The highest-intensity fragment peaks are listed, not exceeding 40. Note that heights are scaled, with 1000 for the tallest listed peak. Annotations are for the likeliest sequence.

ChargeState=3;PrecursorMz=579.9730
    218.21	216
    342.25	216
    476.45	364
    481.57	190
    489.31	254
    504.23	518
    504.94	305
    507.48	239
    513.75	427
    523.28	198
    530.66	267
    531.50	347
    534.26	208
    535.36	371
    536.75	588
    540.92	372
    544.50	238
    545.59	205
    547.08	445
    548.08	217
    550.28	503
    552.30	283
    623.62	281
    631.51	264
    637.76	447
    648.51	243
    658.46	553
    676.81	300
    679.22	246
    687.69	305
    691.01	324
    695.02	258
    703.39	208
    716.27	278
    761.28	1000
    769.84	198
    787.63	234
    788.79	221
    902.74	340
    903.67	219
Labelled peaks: 218.21: y2, 536.75: b10++, 687.69: b13++, 703.39: b6, 761.28: b14++, 787.63: b15-H2O++
Top hit: [Acetyl]-MLSAEEKAAVTSLFAK
Reliability: 0.75

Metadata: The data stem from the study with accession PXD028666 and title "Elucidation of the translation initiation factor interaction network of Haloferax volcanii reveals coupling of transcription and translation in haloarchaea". The specimen is from Haloferax volcanii. Experimental condition: material: cytoplasmic extract, nickel affinity eluate; extract: His6-tag co-affinity isolation, tryptic digest. The protease here was trypsin. Mass spectrometer: LTQ Orbitrap Velos. Fragmentation method: CID. Fragment m/z values are accurate only to about 0.5.